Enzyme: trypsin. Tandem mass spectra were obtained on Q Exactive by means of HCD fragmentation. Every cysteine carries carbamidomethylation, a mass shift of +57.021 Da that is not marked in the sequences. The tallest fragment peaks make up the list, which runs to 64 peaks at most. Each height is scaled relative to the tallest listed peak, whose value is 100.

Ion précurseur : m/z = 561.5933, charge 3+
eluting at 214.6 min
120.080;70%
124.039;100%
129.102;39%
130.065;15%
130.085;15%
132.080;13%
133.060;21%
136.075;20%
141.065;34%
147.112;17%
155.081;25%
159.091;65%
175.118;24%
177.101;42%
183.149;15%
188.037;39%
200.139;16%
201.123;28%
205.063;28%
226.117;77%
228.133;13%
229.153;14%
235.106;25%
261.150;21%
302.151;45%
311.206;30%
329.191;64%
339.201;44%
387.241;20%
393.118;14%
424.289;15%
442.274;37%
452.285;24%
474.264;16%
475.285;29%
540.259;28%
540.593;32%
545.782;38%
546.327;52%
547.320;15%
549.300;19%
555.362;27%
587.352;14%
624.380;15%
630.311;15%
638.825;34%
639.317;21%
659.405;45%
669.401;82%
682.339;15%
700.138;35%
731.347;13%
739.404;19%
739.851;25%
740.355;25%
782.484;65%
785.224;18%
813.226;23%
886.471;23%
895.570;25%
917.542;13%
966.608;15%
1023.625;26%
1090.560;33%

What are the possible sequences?
GM[Oxidation]DSWGFFDHLLNK - confident

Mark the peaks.
147.112 y1, 624.380 y5, 739.404 y6, 886.471 y7, 1090.560 y9, 545.782 y9++, 638.825 y10++, 682.339 y11++, 739.851 y12++, 205.063 b2, 129.102 y1-H2O, 130.085 y1-NH3, 630.311 y10-NH3++, 141.065 b2-CH4SO, 540.259 prec-CH4SO+++, 120.080 immonium F, 159.091 immonium W, 540.593 prec-CH4SO+++ iso1, 740.355 y12++ iso1